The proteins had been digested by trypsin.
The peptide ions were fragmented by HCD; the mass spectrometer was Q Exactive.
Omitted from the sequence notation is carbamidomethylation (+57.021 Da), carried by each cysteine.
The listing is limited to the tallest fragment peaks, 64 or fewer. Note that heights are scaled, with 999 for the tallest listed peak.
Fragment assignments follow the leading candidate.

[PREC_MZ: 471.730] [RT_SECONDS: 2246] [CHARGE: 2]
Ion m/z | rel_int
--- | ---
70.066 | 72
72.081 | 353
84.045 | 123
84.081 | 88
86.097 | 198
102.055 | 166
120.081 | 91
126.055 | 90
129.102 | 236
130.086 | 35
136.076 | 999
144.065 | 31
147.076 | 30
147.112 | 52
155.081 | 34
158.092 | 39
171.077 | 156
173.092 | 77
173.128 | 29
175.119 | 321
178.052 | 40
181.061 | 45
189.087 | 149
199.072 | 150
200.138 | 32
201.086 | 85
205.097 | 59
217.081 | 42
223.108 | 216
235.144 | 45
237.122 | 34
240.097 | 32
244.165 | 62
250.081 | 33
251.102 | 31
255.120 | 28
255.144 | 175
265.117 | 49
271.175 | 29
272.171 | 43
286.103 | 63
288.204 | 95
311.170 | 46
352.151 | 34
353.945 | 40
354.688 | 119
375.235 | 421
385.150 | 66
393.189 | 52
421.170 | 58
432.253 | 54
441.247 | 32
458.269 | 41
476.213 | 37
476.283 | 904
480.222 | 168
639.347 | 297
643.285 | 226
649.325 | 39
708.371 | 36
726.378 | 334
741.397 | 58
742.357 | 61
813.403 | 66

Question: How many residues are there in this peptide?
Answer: Length: 8 residues.

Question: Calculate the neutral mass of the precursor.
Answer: 941.445 Da, calculated as (m/z − 1.00728) × 2.

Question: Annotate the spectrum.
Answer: immonium E-H2O 84.045 | immonium L/I 86.097 | a1+ 102.055 | immonium Y 136.076 | y1-NH3+ 158.092 | y1+ 175.119 | a2+ 189.087 | b2-H2O+ 199.072 | b2+ 217.081 | internal SY-CO 223.108 | internal YT-CO 237.122 | internal SY 251.102 | internal YT 265.117 | y2-NH3+ 271.175 | b3-H2O+ 286.103 | y2+ 288.204 | y5-H2O++ 311.170 | internal SYT 352.151 | y6-H2O++ 354.688 | y3+ 375.235 | y4-H2O+ 458.269 | y4+ 476.283 | y5+ 639.347 | y6-H2O+ 708.371 | y6+ 726.378 | y7+ 813.403

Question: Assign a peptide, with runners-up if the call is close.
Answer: {"ESSYTSLR": 0.99}

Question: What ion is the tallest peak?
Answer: You are looking at immonium Y at m/z 136.076, which corresponds to the immonium ion of tyrosine.

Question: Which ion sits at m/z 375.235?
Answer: m/z 375.235 is due to y3+, that is, the last 3 residues (SLR), charge 1+.

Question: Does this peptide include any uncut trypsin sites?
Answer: There are none.

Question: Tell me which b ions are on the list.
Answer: b2.